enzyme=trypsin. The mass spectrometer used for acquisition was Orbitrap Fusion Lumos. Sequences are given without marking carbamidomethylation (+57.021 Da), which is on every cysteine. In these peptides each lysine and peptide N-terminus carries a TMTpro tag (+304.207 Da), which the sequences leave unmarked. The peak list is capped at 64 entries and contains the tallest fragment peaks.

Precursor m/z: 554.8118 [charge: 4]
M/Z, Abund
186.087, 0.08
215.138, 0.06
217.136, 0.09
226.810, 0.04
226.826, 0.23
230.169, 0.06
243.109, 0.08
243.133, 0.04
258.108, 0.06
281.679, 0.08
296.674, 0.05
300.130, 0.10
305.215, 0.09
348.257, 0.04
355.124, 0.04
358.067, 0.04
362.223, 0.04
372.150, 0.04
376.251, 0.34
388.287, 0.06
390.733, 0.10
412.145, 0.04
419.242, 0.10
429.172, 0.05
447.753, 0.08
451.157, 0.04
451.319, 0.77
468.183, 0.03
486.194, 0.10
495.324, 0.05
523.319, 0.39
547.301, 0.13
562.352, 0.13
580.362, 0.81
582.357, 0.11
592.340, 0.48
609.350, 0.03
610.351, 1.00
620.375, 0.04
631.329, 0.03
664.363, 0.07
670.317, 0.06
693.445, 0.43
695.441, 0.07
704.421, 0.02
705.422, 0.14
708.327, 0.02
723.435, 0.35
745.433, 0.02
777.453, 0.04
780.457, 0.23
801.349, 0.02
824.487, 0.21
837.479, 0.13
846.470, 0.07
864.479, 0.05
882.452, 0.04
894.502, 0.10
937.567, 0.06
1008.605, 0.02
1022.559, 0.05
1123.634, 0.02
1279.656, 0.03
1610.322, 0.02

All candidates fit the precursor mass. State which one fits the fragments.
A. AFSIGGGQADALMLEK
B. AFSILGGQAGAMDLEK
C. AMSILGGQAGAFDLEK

Which one? A, AFSIGGGQADALMLEK.

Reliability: 99%
Labelled peaks:
| m/z | ion |
|---|---|
| 451.319 | y1 |
| 580.362 | y2 |
| 693.445 | y3 |
| 824.487 | y4 |
| 937.567 | y5 |
| 1008.605 | y6 |
| 1123.634 | y7 |
| 376.251 | b1 |
| 523.319 | b2 |
| 610.351 | b3 |
| 723.435 | b4 |
| 780.457 | b5 |
| 837.479 | b6 |
| 894.502 | b7 |
| 1022.559 | b8 |
| 1279.656 | b11 |
| 562.352 | y2-H2O |
| 281.679 | y2-H2O++ |
| 592.340 | b3-H2O |
| 705.422 | b4-H2O |
| 348.257 | a1 |
| 495.324 | a2 |
| 582.357 | a3 |
| 695.441 | a4 |
| 186.087 | internal GQ |
| 215.138 | internal LE-CO |
| 243.109 | internal GGQ |
| 243.133 | internal LE |
| 258.108 | internal ADA |
| 300.130 | internal GGGQ |
| 372.150 | internal GQAD |
| 305.215 | cleaved tag |